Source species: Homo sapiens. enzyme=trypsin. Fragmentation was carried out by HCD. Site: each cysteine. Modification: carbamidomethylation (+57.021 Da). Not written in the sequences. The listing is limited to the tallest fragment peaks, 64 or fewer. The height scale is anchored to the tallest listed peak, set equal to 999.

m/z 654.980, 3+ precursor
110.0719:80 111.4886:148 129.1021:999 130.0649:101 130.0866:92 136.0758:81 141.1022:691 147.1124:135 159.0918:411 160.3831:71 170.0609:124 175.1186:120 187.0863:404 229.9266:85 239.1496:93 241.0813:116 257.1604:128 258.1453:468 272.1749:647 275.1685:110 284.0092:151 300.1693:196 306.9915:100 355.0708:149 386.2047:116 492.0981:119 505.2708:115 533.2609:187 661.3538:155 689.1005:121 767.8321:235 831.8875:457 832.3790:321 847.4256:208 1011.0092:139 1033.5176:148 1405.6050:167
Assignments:
| m/z | ion |
|---|---|
| 129.1021 | y(1)-H2O |
| 130.0866 | y(1)-NH3 |
| 147.1124 | y(1) |
| 159.0918 | imm W |
| 257.1604 | y(2)-H2O |
| 258.1453 | y(2)-NH3 |
| 272.1749 | a(2) |
| 275.1685 | y(2) |
| 300.1693 | b(2) |
| 386.2047 | y(3)-H2O |
| 533.2609 | y(4) |
| 661.3538 | y(5) |
| 767.8321 | y(12)²⁺ |
| 831.8875 | y(13)²⁺ |
| 847.4256 | y(6) |
| 1405.6050 | y(11) |
Likeliest peptide: LWKEEEDGQWKEEQK at M+1
Estimated probability: 90%
Molecular formula: C87H128N22O30; Theoretical neutral mass: 1960.9167 Da; Bonds covered: 8 of 14; Source protein: Protein SEC13 homolog (SEC13, P55735); Protein's organism: Homo sapiens; Precursor neutral mass: 1961.918 Da (M+1 peak)